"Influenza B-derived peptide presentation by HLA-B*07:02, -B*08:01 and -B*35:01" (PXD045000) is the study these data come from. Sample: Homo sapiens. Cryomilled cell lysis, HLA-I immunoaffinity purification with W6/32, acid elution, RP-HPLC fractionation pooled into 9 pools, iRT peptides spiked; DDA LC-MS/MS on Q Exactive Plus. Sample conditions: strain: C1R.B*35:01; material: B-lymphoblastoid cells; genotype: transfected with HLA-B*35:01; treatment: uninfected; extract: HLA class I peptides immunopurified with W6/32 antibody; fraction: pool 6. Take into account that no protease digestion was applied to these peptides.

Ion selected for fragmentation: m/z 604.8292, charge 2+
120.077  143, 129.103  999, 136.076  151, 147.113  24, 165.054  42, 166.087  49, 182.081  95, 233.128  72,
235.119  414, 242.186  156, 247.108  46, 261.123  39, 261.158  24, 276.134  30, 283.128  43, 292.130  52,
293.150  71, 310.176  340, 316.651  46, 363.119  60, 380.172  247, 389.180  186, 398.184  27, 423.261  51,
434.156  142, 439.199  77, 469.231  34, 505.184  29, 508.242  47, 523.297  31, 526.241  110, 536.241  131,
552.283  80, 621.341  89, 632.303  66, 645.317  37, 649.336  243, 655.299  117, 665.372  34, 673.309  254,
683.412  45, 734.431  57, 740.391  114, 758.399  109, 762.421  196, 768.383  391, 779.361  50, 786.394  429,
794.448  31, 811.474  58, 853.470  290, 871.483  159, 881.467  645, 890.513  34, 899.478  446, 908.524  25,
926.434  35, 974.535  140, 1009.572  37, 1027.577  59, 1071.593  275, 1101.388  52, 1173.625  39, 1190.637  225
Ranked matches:
1) HPYQFLLKY (99%)
Modified residues: none
Chemical formula: C61H85N13O13
Calculated monoisotopic mass: 1207.6390 Da
Error: +4.0 ppm
Share of listed intensity explained: 66%
Residues the ladder does not order: none
Assigned peaks:
136.076	immonium Y
182.081	y1
233.128	int(PY-CO)
235.119	b2
242.186	int(LK)
261.123	int(PY)
261.158	int(FL)
276.134	int(QF)
292.130	int(YQ)
293.150	y2-NH3
310.176	y2
380.172	b3-H2O
389.180	int(PYQ)
398.184	b3
423.261	y3
439.199	int(YQF)
526.241	b4
552.283	int(YQFL)
645.317	a5
649.336	int(PYQFL)
655.299	b5-H2O
673.309	b5
683.412	y5
758.399	a6
762.421	int(PYQFLL)
768.383	b6-H2O
786.394	b6
794.448	y6-NH3
811.474	y6
871.483	a7
881.467	b7-H2O
899.478	b7
974.535	y7
1009.572	b8-H2O
1027.577	b8
1071.593	y8